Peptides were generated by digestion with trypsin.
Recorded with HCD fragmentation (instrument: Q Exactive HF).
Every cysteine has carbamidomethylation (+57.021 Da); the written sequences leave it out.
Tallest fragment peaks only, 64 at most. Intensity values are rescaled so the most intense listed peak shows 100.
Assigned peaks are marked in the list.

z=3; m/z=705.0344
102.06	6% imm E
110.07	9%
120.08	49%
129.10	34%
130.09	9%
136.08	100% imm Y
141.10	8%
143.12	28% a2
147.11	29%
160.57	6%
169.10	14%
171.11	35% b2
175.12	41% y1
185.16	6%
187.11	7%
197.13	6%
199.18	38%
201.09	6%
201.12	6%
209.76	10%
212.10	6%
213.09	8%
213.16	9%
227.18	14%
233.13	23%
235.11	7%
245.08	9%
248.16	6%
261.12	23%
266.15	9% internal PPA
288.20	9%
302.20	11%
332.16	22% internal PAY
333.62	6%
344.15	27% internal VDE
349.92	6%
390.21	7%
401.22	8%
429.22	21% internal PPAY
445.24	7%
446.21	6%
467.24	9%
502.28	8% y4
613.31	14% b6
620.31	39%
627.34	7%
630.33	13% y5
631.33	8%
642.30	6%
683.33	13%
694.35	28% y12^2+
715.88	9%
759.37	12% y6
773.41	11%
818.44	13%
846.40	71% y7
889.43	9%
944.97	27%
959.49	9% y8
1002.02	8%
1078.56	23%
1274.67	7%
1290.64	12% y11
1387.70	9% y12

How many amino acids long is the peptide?
19 amino acid residues.

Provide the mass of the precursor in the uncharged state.
By the relation M = (m/z − 1.00728) × 3, M is 2112.081 Da.

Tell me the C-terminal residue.
The residue is arginine (R).

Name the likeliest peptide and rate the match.
AVVDEVLPPAYLSEQNNVR (0.99)

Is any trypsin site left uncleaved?
No site was missed.

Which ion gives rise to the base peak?
m/z 136.08 is identified as imm Y, representing the immonium ion of tyrosine.